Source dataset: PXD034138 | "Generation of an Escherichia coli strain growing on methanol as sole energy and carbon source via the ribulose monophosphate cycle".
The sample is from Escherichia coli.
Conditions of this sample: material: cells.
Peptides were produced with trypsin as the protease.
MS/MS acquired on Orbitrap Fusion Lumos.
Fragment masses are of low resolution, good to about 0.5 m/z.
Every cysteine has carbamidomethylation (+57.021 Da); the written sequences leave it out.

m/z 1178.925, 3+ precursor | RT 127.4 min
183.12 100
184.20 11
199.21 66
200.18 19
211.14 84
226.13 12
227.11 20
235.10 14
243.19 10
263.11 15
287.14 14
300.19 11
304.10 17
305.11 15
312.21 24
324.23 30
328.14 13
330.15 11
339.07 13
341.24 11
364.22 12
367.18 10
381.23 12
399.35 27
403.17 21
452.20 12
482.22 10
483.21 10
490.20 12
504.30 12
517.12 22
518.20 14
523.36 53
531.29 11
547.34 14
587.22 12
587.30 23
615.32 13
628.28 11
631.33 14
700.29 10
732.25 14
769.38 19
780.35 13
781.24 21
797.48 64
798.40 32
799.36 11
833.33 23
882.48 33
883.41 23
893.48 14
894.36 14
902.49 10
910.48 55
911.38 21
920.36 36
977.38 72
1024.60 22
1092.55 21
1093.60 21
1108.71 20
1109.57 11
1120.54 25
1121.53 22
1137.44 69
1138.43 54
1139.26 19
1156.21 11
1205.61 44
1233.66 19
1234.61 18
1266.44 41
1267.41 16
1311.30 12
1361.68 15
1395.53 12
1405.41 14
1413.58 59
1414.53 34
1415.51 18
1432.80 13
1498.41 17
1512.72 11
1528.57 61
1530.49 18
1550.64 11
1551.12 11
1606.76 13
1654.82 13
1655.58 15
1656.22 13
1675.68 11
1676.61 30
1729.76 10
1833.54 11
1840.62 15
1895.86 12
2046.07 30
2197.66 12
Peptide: LIPITSQNRIPLLQNGTFDFECGSTTNNVER
Probability: 0.99
Other candidates: none close
Modifications: only the fixed ones
Chemical formula: C152H244N44O51S
Calculated monoisotopic mass: 3533.7573 Da
Explained intensity: 32%
Bonds covered: 16 of 30
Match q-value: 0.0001
Protein match: Glutamate/aspartate import solute-binding protein (gltI, P37902)
Protein positions: 90-120
Precursor neutral mass: 3533.753 Da
Interpreted peaks: y9 977.38, y10 1137.44, a2 199.21, y13 1528.57, y12 1413.58, y10 isotope 1138.43, y11 1266.44, y8 920.36, y12 isotope 1414.53, b3 324.23, y7 833.33, y4 517.12, y3 403.17, b2 227.11, b11 1233.66, y2 304.10, y11 isotope 1267.41, y6 732.25, y5 631.33, y29^2 1654.82, y12-H2O 1395.53, y14 1675.68